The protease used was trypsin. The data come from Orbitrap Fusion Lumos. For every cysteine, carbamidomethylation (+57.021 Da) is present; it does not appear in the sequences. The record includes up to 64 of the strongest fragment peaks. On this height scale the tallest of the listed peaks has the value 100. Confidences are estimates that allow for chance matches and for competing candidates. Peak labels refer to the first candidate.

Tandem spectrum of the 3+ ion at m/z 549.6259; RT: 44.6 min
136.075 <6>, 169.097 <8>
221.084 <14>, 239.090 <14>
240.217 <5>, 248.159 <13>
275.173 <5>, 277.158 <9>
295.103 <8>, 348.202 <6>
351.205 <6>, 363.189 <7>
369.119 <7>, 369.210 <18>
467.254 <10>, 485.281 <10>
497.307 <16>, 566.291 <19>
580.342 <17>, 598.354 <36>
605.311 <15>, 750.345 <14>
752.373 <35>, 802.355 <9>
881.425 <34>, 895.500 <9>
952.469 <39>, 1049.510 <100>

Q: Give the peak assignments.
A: y2 +TK = 248.16, y3 +D = 363.19, y5 +EI = 605.31, y6 +F = 752.37, y7 +E = 881.43, y8 +A = 952.47, y9 +P = 1049.51, b5 = 485.28, b6 +L = 598.35, b7^2+ +P = 348.20, b9 +AE = 895.50, b5-H2O = 467.25, b6-H2O = 580.34, PA internal = 169.10, PASL internal = 369.21

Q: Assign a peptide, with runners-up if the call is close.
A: KTPASLPAEFEIDTK
Probability: 99%

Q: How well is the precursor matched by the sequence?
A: Against the calculated m/z of 549.6260, the error is -0.3 ppm.

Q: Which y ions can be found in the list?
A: y2, y3, y5, y6, y7, y8 and y9.